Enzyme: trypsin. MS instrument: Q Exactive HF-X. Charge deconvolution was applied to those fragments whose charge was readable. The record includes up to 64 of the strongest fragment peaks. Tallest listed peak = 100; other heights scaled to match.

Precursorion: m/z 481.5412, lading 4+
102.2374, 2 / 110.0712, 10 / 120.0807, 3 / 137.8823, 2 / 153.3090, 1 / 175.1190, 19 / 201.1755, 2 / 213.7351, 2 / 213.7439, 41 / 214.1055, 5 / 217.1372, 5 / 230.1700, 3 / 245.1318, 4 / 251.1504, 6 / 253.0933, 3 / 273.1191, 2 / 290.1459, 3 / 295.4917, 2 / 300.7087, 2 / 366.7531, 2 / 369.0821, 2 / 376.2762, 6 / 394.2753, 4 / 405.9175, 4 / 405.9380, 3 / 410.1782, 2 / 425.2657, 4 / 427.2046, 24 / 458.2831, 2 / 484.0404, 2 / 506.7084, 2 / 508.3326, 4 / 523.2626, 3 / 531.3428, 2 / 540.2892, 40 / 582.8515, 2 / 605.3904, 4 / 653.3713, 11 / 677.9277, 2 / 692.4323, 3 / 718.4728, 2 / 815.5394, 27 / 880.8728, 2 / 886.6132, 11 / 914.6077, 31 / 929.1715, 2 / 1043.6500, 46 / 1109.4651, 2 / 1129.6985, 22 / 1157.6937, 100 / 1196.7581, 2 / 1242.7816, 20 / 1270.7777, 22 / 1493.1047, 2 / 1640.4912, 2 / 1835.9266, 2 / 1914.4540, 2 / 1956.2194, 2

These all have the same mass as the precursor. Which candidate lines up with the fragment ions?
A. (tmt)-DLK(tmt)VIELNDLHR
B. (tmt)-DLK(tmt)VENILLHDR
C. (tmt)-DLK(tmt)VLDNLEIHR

Option B. Looking at matched b and y ions, we get 7 for A, 13 for B and 5 for C.

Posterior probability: 99%
Fragment matches: 1157.6937 is b6; 1043.6500 is b5; 540.2892 is y4; 914.6077 is b4; 815.5394 is b3; 427.2046 is y3; 1270.7777 is b7; 1129.6985 is a6; 1242.7816 is a7; 175.1190 is y1; 653.3713 is y5; 886.6132 is a4; 110.0712 is imm. H; 251.1504 is int(LH); 214.1055 is y3^2; 290.1459 is y2; 253.0933 is int(HD); 230.1700 is cleaved tag; 523.2626 is y4-17; 692.4323 is b8^2; 273.1191 is y2-17; 410.1782 is y3-17; 458.2831 is b2